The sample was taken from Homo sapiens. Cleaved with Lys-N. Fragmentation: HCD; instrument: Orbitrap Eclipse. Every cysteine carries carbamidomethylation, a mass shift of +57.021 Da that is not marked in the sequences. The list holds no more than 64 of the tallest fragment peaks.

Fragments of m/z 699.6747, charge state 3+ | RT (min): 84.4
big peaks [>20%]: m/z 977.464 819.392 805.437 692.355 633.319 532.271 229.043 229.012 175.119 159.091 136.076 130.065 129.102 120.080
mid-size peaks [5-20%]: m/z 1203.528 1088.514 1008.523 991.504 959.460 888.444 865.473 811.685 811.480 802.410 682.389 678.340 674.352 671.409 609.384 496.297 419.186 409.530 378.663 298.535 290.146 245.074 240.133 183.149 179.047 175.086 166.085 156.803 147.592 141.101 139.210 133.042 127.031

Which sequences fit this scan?
KLFDSTIADEGTWTLEDR
Confidence in the match: firm, 99%
Could also be: none in contention

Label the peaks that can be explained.
mz,ion
175.12,y1 +R
290.15,y2 +D
419.19,y3 +E
532.27,y4 +L
633.32,y5 +T
819.39,y6 +W
977.46,y8 +GT
692.36,b6
805.44,b7 +I
991.50,b9 +AD
959.46,y8-H2O
1088.51,y9-H2O
1203.53,y10-H2O
674.35,b6-H2O
245.07,internal DE
120.08,immonium F
159.09,immonium W